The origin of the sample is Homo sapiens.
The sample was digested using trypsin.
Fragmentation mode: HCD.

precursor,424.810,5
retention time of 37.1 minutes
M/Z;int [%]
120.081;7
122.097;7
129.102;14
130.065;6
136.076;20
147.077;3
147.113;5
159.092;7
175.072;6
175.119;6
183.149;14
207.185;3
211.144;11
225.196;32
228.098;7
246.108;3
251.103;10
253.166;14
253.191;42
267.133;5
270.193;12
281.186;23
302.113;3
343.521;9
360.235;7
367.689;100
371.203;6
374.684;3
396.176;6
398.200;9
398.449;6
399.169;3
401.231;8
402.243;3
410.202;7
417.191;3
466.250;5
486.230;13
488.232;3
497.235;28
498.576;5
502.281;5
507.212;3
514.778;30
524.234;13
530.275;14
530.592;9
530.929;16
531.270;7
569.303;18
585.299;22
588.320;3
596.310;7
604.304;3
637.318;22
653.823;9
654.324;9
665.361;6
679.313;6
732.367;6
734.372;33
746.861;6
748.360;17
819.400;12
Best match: IRMEPWDYPAKQEDKGR via the M+1 peak
Match confidence: 90%
Runners-up: none close
Molecular formula: C93H143N27O28S; Explained intensity: 29%; Protein match: Small ribosomal subunit protein mS34 (MRPS34, P82930); Residues: 196-212; Measured neutral mass: 2119.014 Da (M+1 peak); Stretches of unproven order: I1-R2, A10-K11, K15-G16
Fragment annotation:
m/z 136.076: imm. Y
m/z 159.092: y4+++
m/z 175.119: y1
m/z 253.166: b2-NH3
m/z 270.193: b2
m/z 343.521: y9+++
m/z 360.235: y3
m/z 398.200: b6-H2O++
m/z 399.169: int PWD
m/z 401.231: b3
m/z 417.191: int RME
m/z 466.250: y8++
m/z 502.281: a4
m/z 514.778: y9++
m/z 530.275: b4
m/z 530.592: y13+++
m/z 530.929: y13+++ 13C
m/z 596.310: y10++
m/z 604.304: y5
m/z 653.823: y11++
m/z 654.324: y11++ 13C
m/z 732.367: y6
m/z 746.861: y12++